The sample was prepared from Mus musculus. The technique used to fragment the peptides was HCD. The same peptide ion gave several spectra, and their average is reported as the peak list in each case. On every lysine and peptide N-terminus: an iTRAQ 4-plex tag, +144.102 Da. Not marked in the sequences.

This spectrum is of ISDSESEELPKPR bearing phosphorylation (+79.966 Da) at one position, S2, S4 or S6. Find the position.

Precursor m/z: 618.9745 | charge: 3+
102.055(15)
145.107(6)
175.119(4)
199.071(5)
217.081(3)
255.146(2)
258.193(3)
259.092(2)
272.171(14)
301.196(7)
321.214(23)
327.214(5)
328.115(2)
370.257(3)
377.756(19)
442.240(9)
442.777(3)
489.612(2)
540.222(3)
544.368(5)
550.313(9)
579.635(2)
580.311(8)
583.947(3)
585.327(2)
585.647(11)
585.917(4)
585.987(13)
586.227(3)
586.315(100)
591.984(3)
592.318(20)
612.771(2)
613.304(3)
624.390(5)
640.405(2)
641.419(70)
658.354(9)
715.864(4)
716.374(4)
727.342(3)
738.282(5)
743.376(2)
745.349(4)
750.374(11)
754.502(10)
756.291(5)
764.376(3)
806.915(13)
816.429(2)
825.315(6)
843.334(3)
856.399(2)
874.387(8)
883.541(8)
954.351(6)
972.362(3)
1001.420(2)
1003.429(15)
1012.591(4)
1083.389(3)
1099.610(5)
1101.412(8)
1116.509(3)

The site that agrees with b3 at 540.222, y10(2+) at 658.354 and y11(2+) at 715.864 is S2 and not S4. Checked against y8(2+) at 550.313, y10(2+) at 658.354 and b5 at 756.291: S2 fits, no fit for S6. Modification site S2, peptide IS(ph)DSESEELPKPR.

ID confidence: 0.99
Annotated peaks: 102.06 = imm E, 145.11 = cleaved tag, 175.12 = y1, 199.07 = int. SE-H2O, 217.08 = int. SE, 255.15 = y2-NH3, 258.19 = b1, 259.09 = int. EE, 272.17 = y2, 321.21 = y4(2+), 327.21 = b2-H3PO4, 370.26 = int. PK, 377.76 = y5(2+), 442.24 = b3-H3PO4, 540.22 = b3, 544.37 = y3, 550.31 = y8(2+), 586.32 = prec-H3PO4(3+), 613.30 = prec-NH3(3+), 624.39 = y4-NH3, 641.42 = y4, 658.35 = y10(2+), 715.86 = y11(2+), 716.37 = y11(2+) M+1, 738.28 = b5-H2O, 743.38 = b11-H3PO4(2+), 745.35 = b6-H3PO4, 750.37 = y12-H3PO4(2+), 754.50 = y5, 756.29 = b5, 825.32 = b6-H2O, 874.39 = b7-H3PO4, 883.54 = y6, 954.35 = b7-H2O, 972.36 = b7, 1003.43 = b8-H3PO4, 1012.59 = y7, 1083.39 = b8-H2O, 1099.61 = y8, 1101.41 = b8, 1116.51 = b9-H3PO4